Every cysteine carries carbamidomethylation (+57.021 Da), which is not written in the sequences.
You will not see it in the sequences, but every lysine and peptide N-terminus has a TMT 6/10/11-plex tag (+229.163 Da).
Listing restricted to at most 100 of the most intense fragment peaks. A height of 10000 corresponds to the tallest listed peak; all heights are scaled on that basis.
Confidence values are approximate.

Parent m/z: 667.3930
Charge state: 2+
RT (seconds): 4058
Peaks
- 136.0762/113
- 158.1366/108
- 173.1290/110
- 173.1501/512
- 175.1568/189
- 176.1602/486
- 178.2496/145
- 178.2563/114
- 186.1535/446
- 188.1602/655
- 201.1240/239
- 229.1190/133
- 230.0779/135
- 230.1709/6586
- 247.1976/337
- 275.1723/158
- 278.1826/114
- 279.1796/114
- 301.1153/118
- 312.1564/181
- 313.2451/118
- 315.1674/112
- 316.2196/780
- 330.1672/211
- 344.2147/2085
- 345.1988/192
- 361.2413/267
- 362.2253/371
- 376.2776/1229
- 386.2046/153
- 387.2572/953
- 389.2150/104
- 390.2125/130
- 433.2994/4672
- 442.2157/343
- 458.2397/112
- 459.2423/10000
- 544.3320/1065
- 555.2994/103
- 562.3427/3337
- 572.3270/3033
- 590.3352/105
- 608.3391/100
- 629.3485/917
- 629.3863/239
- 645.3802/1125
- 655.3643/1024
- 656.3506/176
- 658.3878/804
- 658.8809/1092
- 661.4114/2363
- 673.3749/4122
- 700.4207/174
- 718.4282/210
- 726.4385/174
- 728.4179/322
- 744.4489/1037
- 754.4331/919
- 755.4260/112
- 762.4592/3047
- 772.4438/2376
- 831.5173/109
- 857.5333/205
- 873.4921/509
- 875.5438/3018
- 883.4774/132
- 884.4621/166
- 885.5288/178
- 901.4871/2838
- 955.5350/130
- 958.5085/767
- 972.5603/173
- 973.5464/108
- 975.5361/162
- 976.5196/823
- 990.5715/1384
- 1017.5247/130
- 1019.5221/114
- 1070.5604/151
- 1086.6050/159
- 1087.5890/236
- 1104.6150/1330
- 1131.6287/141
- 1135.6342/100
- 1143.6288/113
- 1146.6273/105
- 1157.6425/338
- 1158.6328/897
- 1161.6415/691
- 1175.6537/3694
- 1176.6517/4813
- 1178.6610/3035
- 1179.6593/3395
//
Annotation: 376.2776 y1 +K, 433.2994 y2 +G, 562.3427 y3 +E, 661.4114 y4 +V, 762.4592 y5 +T, 875.5438 y6 +L, 990.5715 y7 +D, 344.2147 b1 +N, 459.2423 b2 +D, 572.3270 b3 +L, 673.3749 b4 +T, 772.4438 b5 +V, 901.4871 b6 +E, 958.5085 b7 +G, 744.4489 y5-H2O, 857.5333 y6-H2O, 972.5603 y7-H2O, 973.5464 y7-NH3, 442.2157 b2-NH3, 555.2994 b3-NH3, 655.3643 b4-H2O, 656.3506 b4-NH3, 754.4331 b5-H2O, 883.4774 b6-H2O, 884.4621 b6-NH3, 316.2196 a1, 544.3320 a3, 645.3802 a4, 873.4921 a6, 658.3878 p-H2O^2, 658.8809 p-NH3^2, 173.1290 int TV-CO, 201.1240 int TV, 229.1190 int DL, 312.1564 int DLT-H2O, 330.1672 int DLT, 230.1709 whole tag
ID: NDLTVEGK
Estimated probability: 0.99
Molecular formula: C52[13C]8H102N12[15N]2O19
Monoisotopic mass: 1332.7655 Da
Share of listed intensity explained: 68%
Organism: Desulfitobacterium hafniense

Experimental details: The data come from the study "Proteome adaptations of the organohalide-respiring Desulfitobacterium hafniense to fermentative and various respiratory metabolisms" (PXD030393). Derived from Desulfitobacterium hafniense DCB-2. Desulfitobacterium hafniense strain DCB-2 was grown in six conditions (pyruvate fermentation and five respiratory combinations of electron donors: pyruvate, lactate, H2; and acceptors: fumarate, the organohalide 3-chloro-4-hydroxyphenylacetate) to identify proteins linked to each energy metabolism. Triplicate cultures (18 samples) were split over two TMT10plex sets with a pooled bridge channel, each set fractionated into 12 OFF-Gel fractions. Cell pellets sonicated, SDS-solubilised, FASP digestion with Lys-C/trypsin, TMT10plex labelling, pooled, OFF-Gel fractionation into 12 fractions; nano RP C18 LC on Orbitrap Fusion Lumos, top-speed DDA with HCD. Experimental condition: strain: DCB-2; material: cells; extract: OFF-Gel peptide fraction; fraction: 01. Protease for the digest: trypsin. The spectra come from Orbitrap Fusion Lumos, and fragmentation was by HCD.